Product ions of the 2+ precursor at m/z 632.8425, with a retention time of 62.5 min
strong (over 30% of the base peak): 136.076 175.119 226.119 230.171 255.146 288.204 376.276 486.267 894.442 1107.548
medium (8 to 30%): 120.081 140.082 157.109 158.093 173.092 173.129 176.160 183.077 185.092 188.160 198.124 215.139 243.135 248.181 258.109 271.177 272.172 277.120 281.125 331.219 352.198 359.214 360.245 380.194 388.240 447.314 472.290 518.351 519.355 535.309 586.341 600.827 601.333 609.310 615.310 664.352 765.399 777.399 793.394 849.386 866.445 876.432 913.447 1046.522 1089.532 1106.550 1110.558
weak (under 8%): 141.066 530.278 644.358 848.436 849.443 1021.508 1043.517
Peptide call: [TMT6plex]-GTFEETVPR (99%)
PTMs: a TMT 6/10/11-plex tag on the N-terminus
Formula: C53[13C]4H90N13[15N]O18
Monoisotopic mass: 1263.6662 Da
Share of listed intensity explained: 39%
Bond coverage: 7 of 8
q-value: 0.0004
Fragment ions:
m/z 120.081: imm. F
m/z 157.109: y1-H2O
m/z 158.093: y1-NH3
m/z 175.119: y1
m/z 230.171: whole tag
m/z 255.146: y2-NH3
m/z 272.172: y2
m/z 360.245: a2
m/z 388.240: b2
m/z 472.290: y4
m/z 535.309: b3
m/z 601.333: y5
m/z 664.352: b4
m/z 765.399: a5
m/z 793.394: b5
m/z 866.445: a6
m/z 876.432: b6-H2O
m/z 894.442: b6

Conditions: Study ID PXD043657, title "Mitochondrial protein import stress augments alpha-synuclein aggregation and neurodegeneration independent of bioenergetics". The sample material stems from Mus musculus. Conditions of this sample: material: spinal cord, Triton X-100 insoluble fraction; extract: 0.5% Triton X-100 insoluble fraction. Protease for the digest: trypsin. Acquisition was done on Orbitrap Fusion Lumos.